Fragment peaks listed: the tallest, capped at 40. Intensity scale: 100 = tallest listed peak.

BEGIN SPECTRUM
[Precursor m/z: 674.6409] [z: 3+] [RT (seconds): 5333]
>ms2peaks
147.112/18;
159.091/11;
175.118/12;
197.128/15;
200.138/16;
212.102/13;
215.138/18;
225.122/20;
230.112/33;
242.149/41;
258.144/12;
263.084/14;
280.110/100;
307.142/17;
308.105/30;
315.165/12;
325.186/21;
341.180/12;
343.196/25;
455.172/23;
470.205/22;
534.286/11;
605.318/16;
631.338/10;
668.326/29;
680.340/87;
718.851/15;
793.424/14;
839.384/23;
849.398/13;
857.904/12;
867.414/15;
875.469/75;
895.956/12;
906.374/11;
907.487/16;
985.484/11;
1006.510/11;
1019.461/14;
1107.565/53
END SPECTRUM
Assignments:
  147.112 y1 +K
  534.286 y5
  605.318 y6 +A
  867.414 y8 +DF
  668.326 y12^2
  718.851 y13^2 +T
  857.904 y15^2 +FM
  308.105 b2 +C(cam)F
  455.172 b3 +F
  258.144 y2-NH3
  849.398 y8-H2O
  280.110 a2
  341.180 int PDK
Possible peptides:
#1 C(cam)FFMTPDKQDFATSAQK (99%)
PTMs: carbamidomethylation on C1
Elemental formula: C89H132N22O28S2
Calculated mass: 2020.9023 Da
Cleavages seen: 8 of 16
Taxon: Sparus aurata
Observed mass: 2020.901 Da

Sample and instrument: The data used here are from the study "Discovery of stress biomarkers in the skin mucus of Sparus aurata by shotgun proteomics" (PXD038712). The sample was prepared from Sparus aurata. Recorded for this sample: material: skin mucus; treatment: hypoxia. The digest was prepared with trypsin. Measured on Q Exactive.